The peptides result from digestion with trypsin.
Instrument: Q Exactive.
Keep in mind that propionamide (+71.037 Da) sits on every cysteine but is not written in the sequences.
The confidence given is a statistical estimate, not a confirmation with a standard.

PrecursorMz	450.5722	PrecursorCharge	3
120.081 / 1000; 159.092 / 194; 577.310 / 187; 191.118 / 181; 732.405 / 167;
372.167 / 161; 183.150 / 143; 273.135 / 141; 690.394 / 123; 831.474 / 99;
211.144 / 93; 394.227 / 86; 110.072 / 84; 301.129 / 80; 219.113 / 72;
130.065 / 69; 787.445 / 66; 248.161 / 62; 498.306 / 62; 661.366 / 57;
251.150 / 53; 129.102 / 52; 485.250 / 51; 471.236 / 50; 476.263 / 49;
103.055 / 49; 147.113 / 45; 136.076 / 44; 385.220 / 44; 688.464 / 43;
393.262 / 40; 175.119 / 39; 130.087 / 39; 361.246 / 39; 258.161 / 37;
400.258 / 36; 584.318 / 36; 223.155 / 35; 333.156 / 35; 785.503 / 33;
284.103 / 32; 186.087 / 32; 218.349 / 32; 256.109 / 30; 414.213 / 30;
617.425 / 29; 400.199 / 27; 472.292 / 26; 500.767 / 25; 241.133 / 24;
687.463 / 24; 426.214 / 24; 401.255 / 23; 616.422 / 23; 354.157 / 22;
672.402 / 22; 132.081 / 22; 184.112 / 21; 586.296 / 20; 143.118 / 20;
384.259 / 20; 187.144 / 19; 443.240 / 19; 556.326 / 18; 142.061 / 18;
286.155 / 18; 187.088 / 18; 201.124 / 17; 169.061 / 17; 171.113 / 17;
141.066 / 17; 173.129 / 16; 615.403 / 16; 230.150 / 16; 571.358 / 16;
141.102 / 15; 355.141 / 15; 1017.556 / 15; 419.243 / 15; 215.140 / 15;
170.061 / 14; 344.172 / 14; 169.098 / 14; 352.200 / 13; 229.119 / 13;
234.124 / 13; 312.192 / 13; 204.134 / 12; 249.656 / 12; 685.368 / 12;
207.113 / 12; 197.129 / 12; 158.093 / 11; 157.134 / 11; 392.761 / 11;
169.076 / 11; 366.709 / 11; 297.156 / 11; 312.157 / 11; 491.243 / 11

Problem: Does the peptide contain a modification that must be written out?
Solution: No, there is none to report.

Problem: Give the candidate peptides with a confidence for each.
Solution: FANWVAYHITK
P(correct): 99%

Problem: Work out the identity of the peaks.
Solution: 110.072 (immonium H), 120.081 (immonium F), 129.102 (y1-H2O), 130.087 (y1-NH3), 136.076 (immonium Y), 143.118 (internal-VA-CO), 147.113 (y1), 158.093 (internal-AN-CO), 159.092 (immonium W), 171.113 (internal-VA), 186.087 (internal-AN), 187.144 (internal-IT-CO), 191.118 (a2), 197.129 (internal-IT-H2O), 215.140 (internal-IT), 219.113 (b2), 223.155 (internal-HI-CO), 230.150 (y2-H2O), 248.161 (y2), 249.656 (y4++), 251.150 (internal-HI), 258.161 (internal-WV-CO), 273.135 (internal-NW-CO), 286.155 (internal-WV), 301.129 (internal-NW), 333.156 (b3), 352.200 (internal-HIT), 361.246 (y3), 366.709 (y6++), 372.167 (internal-ANW), 400.199 (internal-NWV), 414.213 (internal-YHI), 471.236 (internal-ANWV), 485.250 (internal-AYHI), 498.306 (y4), 500.767 (y8-NH3++), 661.366 (y5), 732.405 (y6), 831.474 (y7), 1017.556 (y8)

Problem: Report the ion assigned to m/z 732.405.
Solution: At m/z 732.405 the ion is y6, which denotes the last 6 residues (AYHITK), charge 1+.